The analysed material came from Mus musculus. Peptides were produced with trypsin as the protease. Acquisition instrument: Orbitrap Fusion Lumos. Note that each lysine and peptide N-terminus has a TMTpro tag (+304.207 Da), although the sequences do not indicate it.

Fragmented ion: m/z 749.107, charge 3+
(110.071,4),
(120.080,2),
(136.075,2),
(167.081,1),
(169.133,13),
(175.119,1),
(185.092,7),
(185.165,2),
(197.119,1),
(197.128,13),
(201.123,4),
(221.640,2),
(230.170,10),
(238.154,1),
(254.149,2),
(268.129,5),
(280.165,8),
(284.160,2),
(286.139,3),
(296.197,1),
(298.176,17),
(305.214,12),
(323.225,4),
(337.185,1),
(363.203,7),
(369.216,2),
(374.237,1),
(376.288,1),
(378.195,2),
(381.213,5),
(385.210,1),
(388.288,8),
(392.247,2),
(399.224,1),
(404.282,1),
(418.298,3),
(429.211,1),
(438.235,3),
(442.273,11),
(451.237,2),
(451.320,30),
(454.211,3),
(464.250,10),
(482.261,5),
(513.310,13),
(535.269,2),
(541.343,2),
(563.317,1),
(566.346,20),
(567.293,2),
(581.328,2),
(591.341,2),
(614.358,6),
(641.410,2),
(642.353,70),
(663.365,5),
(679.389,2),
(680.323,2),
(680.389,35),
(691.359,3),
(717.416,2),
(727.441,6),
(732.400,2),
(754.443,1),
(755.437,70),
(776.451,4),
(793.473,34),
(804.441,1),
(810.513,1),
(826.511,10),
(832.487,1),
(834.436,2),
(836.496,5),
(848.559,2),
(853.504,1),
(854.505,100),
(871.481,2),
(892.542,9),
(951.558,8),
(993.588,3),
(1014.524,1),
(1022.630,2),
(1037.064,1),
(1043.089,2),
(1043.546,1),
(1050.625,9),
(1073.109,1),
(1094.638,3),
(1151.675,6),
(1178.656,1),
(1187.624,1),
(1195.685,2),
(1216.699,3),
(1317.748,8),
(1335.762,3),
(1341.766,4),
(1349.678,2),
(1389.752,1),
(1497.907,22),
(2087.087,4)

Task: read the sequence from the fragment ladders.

From precursor m/z 749.107 and charge 3+, the neutral mass comes to 2244.299 Da.

We read the y series from the C-terminus, starting from water plus a proton (19.018):
y1 451.320: +432.302 = K(+304.21)
y2 566.346: +115.026 = D
y3 680.389: +114.043 = N
y4 793.473: +113.084 = L/I
y5 892.542: +99.069 = V
y6 993.588: +101.046 = T
y7 1094.638: +101.050 = T
y8 1195.685: +101.047 = T
Taking the last y ion from MH+ leaves 1049.62 = an unassigned stretch

The b ladder begins at 1.007 (a proton) and is read from the N-terminus:
b1 442.273: +441.266 = H with the terminal +304.21
b2 513.310: +71.037 = A
b3 642.353: +129.043 = E
b4 755.437: +113.084 = L/I
b5 854.505: +99.068 = V
b6 951.558: +97.053 = P
b7 1050.625: +99.067 = V
b8 1151.675: +101.050 = T

It matches HAEIVPVTTTVLNDK, which is 2244.297 Da by calculation. The ladders do not distinguish L from I.

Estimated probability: 99%
Identified fragments:
ion	m/z
imm(H)	110.071
internal VP-CO	169.133
internal VP	197.128
internal VT	201.123
b1^2+	221.640
internal PVT-H2O	280.165
internal VPV	296.197
internal PVT	298.176
intact tag	305.214
b4-H2O^2+	369.216
internal PVTT	399.224
b1	442.273
y1	451.320
b2	513.310
y2	566.346
a3	614.358
b3	642.353
y3-NH3	663.365
y3	680.389
a4	727.441
b4	755.437
y4-NH3	776.451
y4	793.473
a5	826.511
b5-H2O	836.496
b5	854.505
y5	892.542
b6	951.558
y6	993.588
a7	1022.630
b7	1050.625
y7	1094.638
b8	1151.675
y8-NH3	1178.656
y8	1195.685
b10-H2O	1335.762